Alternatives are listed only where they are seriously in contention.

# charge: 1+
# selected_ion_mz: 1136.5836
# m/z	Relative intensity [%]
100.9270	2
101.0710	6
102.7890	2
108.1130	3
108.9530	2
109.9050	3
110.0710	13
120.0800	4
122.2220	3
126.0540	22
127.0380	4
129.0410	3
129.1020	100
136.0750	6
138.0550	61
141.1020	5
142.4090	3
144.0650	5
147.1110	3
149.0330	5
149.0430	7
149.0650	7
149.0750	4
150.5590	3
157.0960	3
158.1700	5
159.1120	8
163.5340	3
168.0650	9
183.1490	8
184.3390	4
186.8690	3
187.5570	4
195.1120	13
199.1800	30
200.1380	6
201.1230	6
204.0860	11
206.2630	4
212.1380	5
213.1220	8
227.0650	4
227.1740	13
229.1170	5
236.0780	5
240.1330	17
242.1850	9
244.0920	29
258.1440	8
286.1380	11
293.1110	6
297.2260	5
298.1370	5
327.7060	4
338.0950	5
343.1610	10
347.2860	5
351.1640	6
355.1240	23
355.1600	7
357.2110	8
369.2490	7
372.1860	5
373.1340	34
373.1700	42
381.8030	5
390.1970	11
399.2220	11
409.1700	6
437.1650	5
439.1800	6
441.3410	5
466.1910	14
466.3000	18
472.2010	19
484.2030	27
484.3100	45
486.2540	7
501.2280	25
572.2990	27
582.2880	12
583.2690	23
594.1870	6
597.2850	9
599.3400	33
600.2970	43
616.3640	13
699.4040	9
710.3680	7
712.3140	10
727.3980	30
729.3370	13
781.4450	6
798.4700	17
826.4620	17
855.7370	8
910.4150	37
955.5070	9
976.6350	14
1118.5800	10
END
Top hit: LIKEDQVEY
Confidence: 98%
Next best: none found
Calculated mass: 1135.5761 Da | Matched intensity: 37% | Bonds covered: 6 of 8 | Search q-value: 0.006 | Observed mass: 1135.576 Da | Order not fixed by the main ion series: K3-E4
Marked peaks: 910.4150 [y7], 227.1740 [b2], 484.3100 [b4], 599.3400 [b5], 727.3980 [b6], 826.4620 [b7], 955.5070 [b8], 293.1110 [y2-H2O], 466.3000 [b4-H2O], 710.3680 [b6-NH3], 199.1800 [a2], 699.4040 [a6], 798.4700 [a7], 1118.5800 [p-H2O], 343.1610 [int DQV], 355.1240 [int EDQ-H2O], 355.1600 [int KED-H2O], 373.1340 [int EDQ], 373.1700 [int KED], 472.2010 [int EDQV], 486.2540 [int IKED], 501.2280 [int KEDQ], 101.0710 [Imm-Q], 136.0750 [Imm-Y]

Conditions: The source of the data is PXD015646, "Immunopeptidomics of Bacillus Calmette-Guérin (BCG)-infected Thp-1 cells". Recorded for this sample: organism: Homo sapiens infected with Mycobacterium bovis BCG; strain: THP-1; material: macrophage-like cells (PMA-differentiated); treatment: infection with BCG-GFP; extract: HLA class I-bound peptides (W6/32 immunoprecipitation); fraction: pooled even HPLC fractions. No enzymatic digestion preceded the measurement of these peptides. MS used: Orbitrap Fusion Lumos.